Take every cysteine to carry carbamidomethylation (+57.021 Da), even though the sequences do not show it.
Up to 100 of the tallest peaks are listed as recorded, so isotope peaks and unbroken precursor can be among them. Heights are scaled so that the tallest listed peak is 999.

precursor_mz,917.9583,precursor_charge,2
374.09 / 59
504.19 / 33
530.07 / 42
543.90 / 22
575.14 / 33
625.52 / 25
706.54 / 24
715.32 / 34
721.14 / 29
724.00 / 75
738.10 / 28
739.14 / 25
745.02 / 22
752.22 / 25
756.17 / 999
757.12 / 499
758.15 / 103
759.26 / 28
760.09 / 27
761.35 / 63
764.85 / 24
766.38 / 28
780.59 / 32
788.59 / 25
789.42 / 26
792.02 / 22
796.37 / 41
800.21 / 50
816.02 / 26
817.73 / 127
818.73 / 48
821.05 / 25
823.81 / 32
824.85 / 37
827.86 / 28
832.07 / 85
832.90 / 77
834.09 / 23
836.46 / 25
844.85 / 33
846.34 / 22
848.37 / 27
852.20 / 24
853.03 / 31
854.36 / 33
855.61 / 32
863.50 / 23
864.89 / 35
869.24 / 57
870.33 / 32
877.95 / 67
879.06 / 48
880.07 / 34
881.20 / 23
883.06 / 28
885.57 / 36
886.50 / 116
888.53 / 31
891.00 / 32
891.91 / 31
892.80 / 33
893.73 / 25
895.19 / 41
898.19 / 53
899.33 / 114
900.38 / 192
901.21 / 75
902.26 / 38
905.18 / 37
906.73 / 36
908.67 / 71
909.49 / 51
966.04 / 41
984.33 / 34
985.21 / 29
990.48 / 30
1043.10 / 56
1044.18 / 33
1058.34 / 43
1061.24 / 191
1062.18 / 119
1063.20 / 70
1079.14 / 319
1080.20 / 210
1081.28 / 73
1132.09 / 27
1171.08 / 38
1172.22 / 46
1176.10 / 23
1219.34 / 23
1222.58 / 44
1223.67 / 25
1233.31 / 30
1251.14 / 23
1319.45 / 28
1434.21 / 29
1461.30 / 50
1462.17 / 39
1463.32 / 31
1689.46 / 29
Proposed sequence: TVLSSDTM[+15.9949]DIPEGVNIK (very strong)
Modified residues: oxidation on M8; Chemical formula: C77H131N19O30S; Error: -0.5 ppm; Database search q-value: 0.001; Measured neutral mass: 1833.902 Da; Order taken from the database: T1-V2, L3-M8, P11-E12, G13-V14, N15-K17
Peak identities: y(3) at 374.09; y(5) at 530.07; a(6) at 575.14; y(7) at 756.17; y(7) isotope at 757.12; y(15)++ at 817.73; y(8) at 869.24; y(8) isotope at 870.33; y(9) at 984.33; b(10)-H2O at 1061.24; b(10)-H2O isotope at 1062.18; b(10) at 1079.14; b(10) isotope at 1080.20

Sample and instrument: Digestion was done with trypsin. MS/MS fragmentation: CID. Expect fragment mass errors of up to 0.5 m/z.